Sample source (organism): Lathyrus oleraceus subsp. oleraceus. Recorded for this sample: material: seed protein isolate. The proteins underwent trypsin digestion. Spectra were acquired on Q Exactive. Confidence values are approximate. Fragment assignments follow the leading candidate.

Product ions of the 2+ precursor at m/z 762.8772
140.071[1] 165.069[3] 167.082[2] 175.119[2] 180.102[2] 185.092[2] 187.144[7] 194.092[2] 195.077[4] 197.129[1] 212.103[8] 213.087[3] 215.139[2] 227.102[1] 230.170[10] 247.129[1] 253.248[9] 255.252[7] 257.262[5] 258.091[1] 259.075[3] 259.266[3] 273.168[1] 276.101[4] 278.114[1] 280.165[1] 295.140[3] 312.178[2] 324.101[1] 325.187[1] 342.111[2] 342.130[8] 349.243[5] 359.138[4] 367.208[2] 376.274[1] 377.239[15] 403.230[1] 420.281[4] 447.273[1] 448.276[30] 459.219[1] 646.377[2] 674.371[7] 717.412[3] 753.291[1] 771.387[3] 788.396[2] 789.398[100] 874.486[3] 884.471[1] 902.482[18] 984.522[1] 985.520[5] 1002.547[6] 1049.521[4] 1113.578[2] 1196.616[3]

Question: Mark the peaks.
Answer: 247.129 = y2 +ID, 377.239 = b1 +[+229.1629]-F, 448.276 = b2 +A, 674.371 = b4 +PE, 789.398 = b5 +D, 902.482 = b6 +I, 1049.521 = b7 +M[+15.9949], 771.387 = b5-18, 884.471 = b6-18, 985.520 = b7-64, 1113.578 = b8-64, 349.243 = a1, 420.281 = a2, 646.377 = a4, 874.486 = a6, 187.144 = int TI-28, 197.129 = int TI-18, 215.139 = int TI, 227.102 = int PE, 276.101 = int M[+15.9949]Q, 342.130 = int PED, 230.170 = intact tag

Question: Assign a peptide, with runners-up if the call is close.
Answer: [+229.1629]-FAPEDIM[+15.9949]QTID
Confidence: almost certain, 99%

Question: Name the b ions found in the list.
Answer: b1, b2, b4, b5, b6 and b7.

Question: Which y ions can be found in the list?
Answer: y2.

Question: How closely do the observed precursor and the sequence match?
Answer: The error is +1.2 ppm relative to the theoretical m/z of 762.8763.

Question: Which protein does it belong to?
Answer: 60S ribosomal protein L26A (KIW84_020132, A0A9D5B266, Pisum sativum), residues 142 to 152; it is shared, with other genes numbering 2.